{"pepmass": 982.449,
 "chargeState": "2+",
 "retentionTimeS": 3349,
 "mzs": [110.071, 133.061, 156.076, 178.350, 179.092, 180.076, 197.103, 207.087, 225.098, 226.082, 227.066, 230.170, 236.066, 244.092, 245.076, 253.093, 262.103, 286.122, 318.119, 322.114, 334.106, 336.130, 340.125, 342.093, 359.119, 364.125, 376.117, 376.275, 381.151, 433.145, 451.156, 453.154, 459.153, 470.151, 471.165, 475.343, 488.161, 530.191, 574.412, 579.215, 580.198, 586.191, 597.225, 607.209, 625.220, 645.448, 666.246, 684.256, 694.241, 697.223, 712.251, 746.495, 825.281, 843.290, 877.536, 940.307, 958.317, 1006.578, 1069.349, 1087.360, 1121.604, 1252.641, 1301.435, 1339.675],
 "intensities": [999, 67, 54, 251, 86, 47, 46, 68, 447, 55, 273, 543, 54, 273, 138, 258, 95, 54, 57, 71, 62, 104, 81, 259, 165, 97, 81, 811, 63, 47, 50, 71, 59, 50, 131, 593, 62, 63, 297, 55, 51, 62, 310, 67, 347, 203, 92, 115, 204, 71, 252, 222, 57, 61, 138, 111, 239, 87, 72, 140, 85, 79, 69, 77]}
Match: [Acetyl]-SDQDHSMDEMTAVVK[TMT6plex] [99%]
Modified residues: acetylation on the N-terminus and a TMT 6/10/11-plex tag on K15; Molecular formula: C77[13C]4H131N20[15N]O31S2; Calculated monoisotopic mass: 1962.8866 Da; Share of listed intensity explained: 82%; Bond coverage: 12 of 14; Source protein: Transcription factor Sp1 (SP1, P08047); Species: Homo sapiens; Neutral mass: 1962.883 Da; Residues the ladder does not order: S1-D2, Q3-D4
Fragment annotation: 110.071 (imm(H)), 197.103 (int. HS-CO), 207.087 (int. HS-H2O), 225.098 (int. HS), 227.066 (b2-H2O+), 230.170 (tag ion), 244.092 (int. DQ), 245.076 (b2+), 253.093 (int. DH), 322.114 (int. DHS-H2O), 334.106 (int. SMD), 340.125 (int. DHS), 359.119 (int. DQD), 376.117 (int. MDE), 376.275 (y1+), 381.151 (int. QDH), 470.151 (b4-H2O+), 471.165 (int. DHSM), 475.343 (y2+), 488.161 (b4+), 574.412 (y3+), 597.225 (a5+), 607.209 (b5-H2O+), 625.220 (b5+), 645.448 (y4+), 684.256 (a6+), 694.241 (b6-H2O+), 712.251 (b6+), 746.495 (y5+), 825.281 (b7-H2O+), 843.290 (b7+), 877.536 (y6+), 940.307 (b8-H2O+), 958.317 (b8+), 1006.578 (y7+), 1069.349 (b9-H2O+), 1087.360 (b9+), 1121.604 (y8+), 1252.641 (y9+), 1301.435 (b11-H2O+), 1339.675 (y10+)

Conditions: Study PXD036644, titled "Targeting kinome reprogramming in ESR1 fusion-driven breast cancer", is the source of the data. The study's record names Homo sapiens and Mus musculus. Conditions of this sample: material: patient-derived xenograft tumor; clinical group: ER-positive breast cancer; fraction: 05. The protein sample was treated with trypsin for digestion. Data were collected with HCD fragmentation on LTQ Orbitrap.